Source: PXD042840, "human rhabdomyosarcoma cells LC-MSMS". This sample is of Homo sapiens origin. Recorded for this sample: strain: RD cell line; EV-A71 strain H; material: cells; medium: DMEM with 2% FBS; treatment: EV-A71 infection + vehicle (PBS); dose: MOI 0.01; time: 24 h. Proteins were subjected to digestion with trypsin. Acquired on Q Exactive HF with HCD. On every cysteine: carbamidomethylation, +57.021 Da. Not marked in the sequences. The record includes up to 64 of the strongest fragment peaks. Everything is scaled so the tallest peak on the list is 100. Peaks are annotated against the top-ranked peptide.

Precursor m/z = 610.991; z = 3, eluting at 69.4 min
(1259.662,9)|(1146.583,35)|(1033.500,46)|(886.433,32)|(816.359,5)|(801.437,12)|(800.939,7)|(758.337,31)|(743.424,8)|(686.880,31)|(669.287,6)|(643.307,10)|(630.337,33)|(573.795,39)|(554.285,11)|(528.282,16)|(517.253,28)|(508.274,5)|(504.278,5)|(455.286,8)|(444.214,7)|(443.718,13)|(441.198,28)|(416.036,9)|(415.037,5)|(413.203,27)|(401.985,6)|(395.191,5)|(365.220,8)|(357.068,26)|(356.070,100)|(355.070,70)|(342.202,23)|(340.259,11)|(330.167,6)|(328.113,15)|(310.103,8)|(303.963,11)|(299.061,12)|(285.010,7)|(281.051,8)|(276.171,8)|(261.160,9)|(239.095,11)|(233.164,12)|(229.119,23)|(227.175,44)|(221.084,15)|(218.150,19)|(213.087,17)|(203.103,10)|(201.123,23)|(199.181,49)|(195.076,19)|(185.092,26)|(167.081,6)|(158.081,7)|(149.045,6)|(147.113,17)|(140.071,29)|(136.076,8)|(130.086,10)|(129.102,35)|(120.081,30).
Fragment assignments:
  147.113 y1
  218.150 y2
  365.220 y3
  528.282 y4
  643.307 y5
  758.337 y6
  886.433 y7
  443.718 y7++
  1033.500 y8
  517.253 y8++
  1146.583 y9
  573.795 y9++
  1259.662 y10
  630.337 y10++
  686.880 y11++
  743.424 y12++
  800.939 y13++
  129.102 y1-H2O
  130.086 y1-NH3
  201.123 y2-NH3
  213.087 b2-H2O
  328.113 b3-H2O
  441.198 b4-H2O
  554.285 b5-H2O
  203.103 a2
  199.181 LL-CO internal
  227.175 LL internal
  229.119 DL internal
  233.164 LF-CO internal
  261.160 LF internal
  276.171 FK internal
  330.167 TDL internal
  340.259 LLI internal
  342.202 DLL internal
  455.286 DLLI internal
  120.081 Imm-F
  136.076 Imm-Y
  801.437 y13++ iso1
Best candidate: ETDLLILFKDDYFAK [near certain]
Share of listed intensity explained: 64%
Bond coverage: 13 of 14
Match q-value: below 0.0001
Protein: Lupus La protein (SSB, P05455)
Taxon: Homo sapiens
Precursor neutral mass: 1829.951 Da